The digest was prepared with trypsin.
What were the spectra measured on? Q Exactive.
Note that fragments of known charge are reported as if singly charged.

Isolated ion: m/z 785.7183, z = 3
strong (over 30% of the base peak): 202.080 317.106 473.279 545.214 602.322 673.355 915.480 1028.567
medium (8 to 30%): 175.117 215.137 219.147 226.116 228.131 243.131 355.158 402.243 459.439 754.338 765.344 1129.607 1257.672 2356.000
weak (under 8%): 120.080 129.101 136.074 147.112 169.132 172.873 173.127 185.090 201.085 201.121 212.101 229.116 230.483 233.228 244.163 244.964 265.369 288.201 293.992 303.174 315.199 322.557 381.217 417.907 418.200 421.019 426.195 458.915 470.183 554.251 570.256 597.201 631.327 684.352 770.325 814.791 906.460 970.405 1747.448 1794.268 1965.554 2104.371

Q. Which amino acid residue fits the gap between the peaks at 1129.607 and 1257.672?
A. The match is glutamine (Q): gap 128.065, residue mass 128.059.

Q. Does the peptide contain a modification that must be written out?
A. Modifications to report: none.

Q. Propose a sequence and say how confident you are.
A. NSDIDPQEAQQTLEIAEANLR, secure

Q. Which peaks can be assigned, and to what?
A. y1 175.12; int. EA 201.09; int. DI-28 201.12; b2 202.08; int. TL 215.14; int. PQ 226.12; int. NL 228.13; int. DI 229.12; int. LE 243.13; y2 288.20; b3 317.11; int. PQE 355.16; y3 402.24; int. PQEA 426.20; int. DPQE 470.18; y4 473.28; b5 545.21; int. PQEAQ 554.25; y5 602.32; y6 673.36; b7 770.33; y8 915.48; b9 970.41; y9 1028.57; y10 1129.61; y11 1257.67

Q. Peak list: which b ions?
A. b2, b3, b5, b7 and b9.

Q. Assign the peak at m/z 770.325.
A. The annotation at m/z 770.325 is b7, which stands for the first 7 residues (NSDIDPQ), charge 1+.